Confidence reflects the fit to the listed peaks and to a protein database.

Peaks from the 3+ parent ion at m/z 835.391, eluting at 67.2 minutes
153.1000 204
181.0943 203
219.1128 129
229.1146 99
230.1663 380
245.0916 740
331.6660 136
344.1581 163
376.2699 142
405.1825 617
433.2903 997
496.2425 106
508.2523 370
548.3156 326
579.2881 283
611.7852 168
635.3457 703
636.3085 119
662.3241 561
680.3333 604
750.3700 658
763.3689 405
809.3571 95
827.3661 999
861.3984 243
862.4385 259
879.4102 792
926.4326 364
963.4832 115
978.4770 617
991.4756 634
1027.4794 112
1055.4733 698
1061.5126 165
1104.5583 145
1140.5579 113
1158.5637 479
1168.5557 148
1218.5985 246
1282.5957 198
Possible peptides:
#1 [TMT6plex]-YDATM[Oxidation]VEINPM[Oxidation]VEDSDGK[TMT6plex], probability 99%
Modifications: a TMT 6/10/11-plex tag on the N-terminus, oxidation on M5, oxidation on M11 and a TMT 6/10/11-plex tag on K18; Elemental formula: C100[13C]8H172N22[15N]2O39S2; Intensity explained: 89%; Backbone bonds with an ion: 15 of 17; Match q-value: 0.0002; Taxon: Mus musculus; Order not fixed by the main ion series: Y1-D2, P10-M11
What each peak is: 229.1146 internal VE | 230.1663 cleaved tag | 245.0916 internal PM[Oxidation] | 344.1581 internal PM[Oxidation]V | 376.2699 y_1 | 433.2903 y_2 | 508.2523 b_2 | 548.3156 y_3 | 579.2881 b_3 | 611.7852 y_9++ | 635.3457 y_4 | 662.3241 b_4-H2O | 680.3333 b_4 | 750.3700 y_5 | 763.3689 b_5-CH4SO | 809.3571 b_5-H2O | 827.3661 b_5 | 861.3984 y_6-H2O | 862.4385 b_6-CH4SO | 879.4102 y_6 | 926.4326 b_6 | 978.4770 y_7 | 991.4756 b_7-CH4SO | 1027.4794 a_7 | 1055.4733 b_7 | 1061.5126 y_8-CH4SO | 1104.5583 b_8-CH4SO | 1140.5579 a_8 | 1158.5637 y_9-CH4SO | 1168.5557 b_8 | 1218.5985 b_9-CH4SO | 1282.5957 b_9

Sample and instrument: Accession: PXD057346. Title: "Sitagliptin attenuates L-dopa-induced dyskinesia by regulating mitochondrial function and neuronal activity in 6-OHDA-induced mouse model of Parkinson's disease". In terms of species, the sample is from Mus musculus. Recorded for this sample: run type: fraction series; material: striatum; mixed conditions: vehicle + L-dopa and sitagliptin + L-dopa; fraction: fraction 03. Digestion was done with trypsin. Spectra were recorded on Orbitrap Exploris 240 using HCD fragmentation.